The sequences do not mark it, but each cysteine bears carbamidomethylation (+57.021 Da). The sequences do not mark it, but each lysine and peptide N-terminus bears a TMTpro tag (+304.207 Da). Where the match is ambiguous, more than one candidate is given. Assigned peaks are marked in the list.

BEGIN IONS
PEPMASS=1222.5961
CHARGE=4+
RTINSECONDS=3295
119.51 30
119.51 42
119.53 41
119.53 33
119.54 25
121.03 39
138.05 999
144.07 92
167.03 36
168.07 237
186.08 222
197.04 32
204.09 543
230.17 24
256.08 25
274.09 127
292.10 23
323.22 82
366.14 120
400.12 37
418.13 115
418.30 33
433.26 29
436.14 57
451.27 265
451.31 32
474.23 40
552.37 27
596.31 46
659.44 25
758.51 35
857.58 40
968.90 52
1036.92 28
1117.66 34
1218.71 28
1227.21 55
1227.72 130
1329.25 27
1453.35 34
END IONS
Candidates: not identified
Neutral mass: 4886.355 Da

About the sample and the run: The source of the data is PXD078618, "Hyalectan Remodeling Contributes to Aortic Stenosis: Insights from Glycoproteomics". Sample organism: Homo sapiens. Guanidine HCl extracts of valve leaflets; reduction, alkylation, trypsin/LysC digestion, C18 cleanup, TMTpro 16plex labelling, HILIC-Z glycopeptide enrichment into 16 fractions; nanoLC C18 on Orbitrap Ascend with HCD-alt-EThcD. Enzyme used for proteolysis: trypsin. How were the spectra acquired? On Orbitrap Ascend, using HCD.